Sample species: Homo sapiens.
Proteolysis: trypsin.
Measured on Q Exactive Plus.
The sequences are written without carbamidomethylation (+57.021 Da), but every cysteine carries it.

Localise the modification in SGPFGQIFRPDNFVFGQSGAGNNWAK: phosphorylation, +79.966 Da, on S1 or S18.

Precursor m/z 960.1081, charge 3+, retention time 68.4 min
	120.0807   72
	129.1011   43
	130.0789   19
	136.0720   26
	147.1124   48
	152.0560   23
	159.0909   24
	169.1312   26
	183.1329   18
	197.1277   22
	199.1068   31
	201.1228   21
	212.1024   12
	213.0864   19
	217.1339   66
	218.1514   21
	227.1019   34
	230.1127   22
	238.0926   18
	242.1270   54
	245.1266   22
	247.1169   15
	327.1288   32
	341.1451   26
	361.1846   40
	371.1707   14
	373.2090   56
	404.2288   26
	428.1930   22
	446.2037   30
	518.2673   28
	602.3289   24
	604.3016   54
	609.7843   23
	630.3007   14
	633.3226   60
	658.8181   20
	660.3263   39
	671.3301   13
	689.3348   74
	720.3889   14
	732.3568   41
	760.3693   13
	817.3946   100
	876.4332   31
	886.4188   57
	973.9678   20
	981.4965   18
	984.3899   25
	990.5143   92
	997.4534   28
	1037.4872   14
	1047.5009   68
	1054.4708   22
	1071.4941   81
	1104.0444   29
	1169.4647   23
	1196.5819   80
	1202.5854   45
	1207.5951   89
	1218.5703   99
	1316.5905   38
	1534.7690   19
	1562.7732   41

The observation of b13^2 at 732.3568, b9 at 990.5143 and b11 at 1202.5854 is consistent with S18 and inconsistent with S1. SGPFGQIFRPDNFVFGQS(ph)GAGNNWAK, with S18 as the site.

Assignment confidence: firm
Interpreted peaks: immonium F (120.08), y1-H2O (129.10), y1 (147.11), immonium W (159.09), y2-NH3 (201.12), PD internal (213.09), PF-CO internal (217.13), y2 (218.15), PF internal (245.13), PDN internal (327.13), NFV internal (361.18), b4-H2O (371.17), y3 (404.23), b5-H2O (428.19), b5 (446.20), y4 (518.27), y12-H3PO4^2 (609.78), b12^2 (658.82), y6 (689.33), b13^2 (732.36), y7 (760.37), y8 (817.39), y9-H3PO4 (886.42), y18-H3PO4^2 (973.97), y9 (984.39), b9 (990.51), y19-H3PO4^2 (1047.50), y11-H3PO4 (1071.49), y20-H3PO4^2 (1104.04), y11 (1169.46), y22-H3PO4^2 (1196.58), b11 (1202.59), y12-H3PO4 (1218.57), a14 (1534.77), b14 (1562.77)